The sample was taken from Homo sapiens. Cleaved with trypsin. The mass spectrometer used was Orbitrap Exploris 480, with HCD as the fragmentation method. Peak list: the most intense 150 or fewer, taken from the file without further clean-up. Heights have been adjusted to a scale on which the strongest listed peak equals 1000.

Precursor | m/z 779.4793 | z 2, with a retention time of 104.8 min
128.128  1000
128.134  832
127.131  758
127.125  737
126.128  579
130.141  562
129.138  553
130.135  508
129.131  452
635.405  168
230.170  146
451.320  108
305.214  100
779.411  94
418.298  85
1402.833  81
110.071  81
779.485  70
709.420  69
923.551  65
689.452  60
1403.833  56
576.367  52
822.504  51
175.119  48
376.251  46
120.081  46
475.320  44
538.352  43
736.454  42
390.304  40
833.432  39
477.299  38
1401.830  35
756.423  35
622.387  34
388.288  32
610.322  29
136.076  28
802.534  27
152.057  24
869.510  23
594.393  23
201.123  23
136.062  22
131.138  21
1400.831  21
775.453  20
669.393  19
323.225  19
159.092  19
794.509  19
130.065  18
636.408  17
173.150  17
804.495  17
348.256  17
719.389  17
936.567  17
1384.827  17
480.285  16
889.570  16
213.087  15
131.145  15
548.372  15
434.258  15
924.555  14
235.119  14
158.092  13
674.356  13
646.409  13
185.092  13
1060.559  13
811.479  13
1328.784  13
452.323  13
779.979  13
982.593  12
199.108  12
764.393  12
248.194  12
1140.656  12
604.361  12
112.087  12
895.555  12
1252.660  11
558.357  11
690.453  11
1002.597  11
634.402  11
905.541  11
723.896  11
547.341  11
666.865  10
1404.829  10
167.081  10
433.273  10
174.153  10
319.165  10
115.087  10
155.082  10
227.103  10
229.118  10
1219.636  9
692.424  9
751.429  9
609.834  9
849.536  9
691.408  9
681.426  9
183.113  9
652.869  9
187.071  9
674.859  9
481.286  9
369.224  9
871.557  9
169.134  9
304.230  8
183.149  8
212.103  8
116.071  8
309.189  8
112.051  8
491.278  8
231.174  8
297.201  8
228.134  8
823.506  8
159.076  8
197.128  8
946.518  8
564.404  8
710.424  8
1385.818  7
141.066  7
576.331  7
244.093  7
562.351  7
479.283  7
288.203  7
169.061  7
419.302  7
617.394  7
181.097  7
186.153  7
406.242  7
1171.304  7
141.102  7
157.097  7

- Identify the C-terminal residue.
  That is lysine (K).

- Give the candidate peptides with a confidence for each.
  [+304.2071]-LGFSLTPSK[+304.2071]
Confidence: 0.99

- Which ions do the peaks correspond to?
  120.081 (immonium F), 126.128 (reporter ion), 127.125 (reporter ion), 127.131 (reporter ion), 128.128 (reporter ion), 128.134 (reporter ion), 129.131 (reporter ion), 129.138 (reporter ion), 130.135 (reporter ion), 130.141 (reporter ion), 131.138 (reporter ion), 131.145 (reporter ion), 305.214 (cleaved tag), 390.304 (a1), 418.298 (b1), 419.302 (b1 isotope), 451.320 (y1), 452.323 (y1 isotope), 475.320 (b2), 538.352 (y2), 594.393 (a3), 617.394 (y3-H2O), 622.387 (b3), 635.405 (y3), 636.408 (y3 isotope), 681.426 (a4), 691.408 (b4-H2O), 709.420 (b4), 710.424 (b4 isotope), 736.454 (y4), 794.509 (a5), 804.495 (b5-H2O), 822.504 (b5), 823.506 (b5 isotope), 849.536 (y5), 895.555 (a6), 905.541 (b6-H2O), 923.551 (b6), 924.555 (b6 isotope), 936.567 (y6), 1002.597 (b7-H2O), 1140.656 (y8)